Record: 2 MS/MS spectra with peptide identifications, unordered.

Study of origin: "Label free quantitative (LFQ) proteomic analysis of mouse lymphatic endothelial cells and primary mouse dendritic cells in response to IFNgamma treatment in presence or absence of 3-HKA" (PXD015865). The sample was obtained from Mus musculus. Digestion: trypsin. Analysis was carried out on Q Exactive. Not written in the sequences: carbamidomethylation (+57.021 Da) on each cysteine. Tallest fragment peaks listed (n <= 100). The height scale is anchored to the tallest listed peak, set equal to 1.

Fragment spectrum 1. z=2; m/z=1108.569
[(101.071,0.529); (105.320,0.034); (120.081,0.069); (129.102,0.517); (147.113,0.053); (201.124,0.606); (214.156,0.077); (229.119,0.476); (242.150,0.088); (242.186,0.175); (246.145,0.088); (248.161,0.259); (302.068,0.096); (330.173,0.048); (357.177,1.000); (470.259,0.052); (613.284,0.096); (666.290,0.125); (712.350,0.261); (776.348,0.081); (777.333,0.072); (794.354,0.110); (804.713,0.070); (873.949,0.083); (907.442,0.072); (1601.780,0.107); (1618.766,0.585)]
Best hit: DLQIKPGESLEVIQSTDDTK, good
Bonds covered: 9 of 19
Fragment matches: y1 +K 147.113; y2 +T 248.161; y6 666.290; y7 +Q 794.354; y8 +I 907.442; y15 1618.766; y16(2+) +K 873.949; b2 +DL 229.119; b3 +Q 357.177; b4 +I 470.259; y1-18 129.102; y7-18 776.348; y7-17 777.333; y15-17 1601.780; a2 201.124; LQ-28 internal 214.156; LQ internal 242.150; IK internal 242.186; PGESLE internal 613.284; Q immonium 101.071

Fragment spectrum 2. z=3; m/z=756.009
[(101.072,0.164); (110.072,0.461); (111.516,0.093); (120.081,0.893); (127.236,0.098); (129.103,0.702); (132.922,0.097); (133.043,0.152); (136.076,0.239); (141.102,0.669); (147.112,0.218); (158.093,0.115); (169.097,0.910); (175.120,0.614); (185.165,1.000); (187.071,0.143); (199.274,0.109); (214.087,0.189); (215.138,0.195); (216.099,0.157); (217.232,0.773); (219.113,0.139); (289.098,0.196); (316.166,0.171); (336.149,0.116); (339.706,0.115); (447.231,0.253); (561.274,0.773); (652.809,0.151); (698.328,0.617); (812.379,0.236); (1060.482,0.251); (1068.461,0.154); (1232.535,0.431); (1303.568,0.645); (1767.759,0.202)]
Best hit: VIPAFM(ox)CQAGDFTNHNGTGGR, good
Bonds covered: 8 of 20
Fragment matches: y1 +R 175.120; y5 447.231; y6 +N 561.274; y7 +H 698.328; y8 +N 812.379; y10 +FT 1060.482; y12 +GD 1232.535; y13 +A 1303.568; y1-17 158.093; a2 185.165; PA-28 internal 141.102; PA internal 169.097; TN internal 216.099; AF internal 219.113; CQ internal 289.098; PAF internal 316.166; Q immonium 101.072; H immonium 110.072; F immonium 120.081; C(cam) immonium 133.043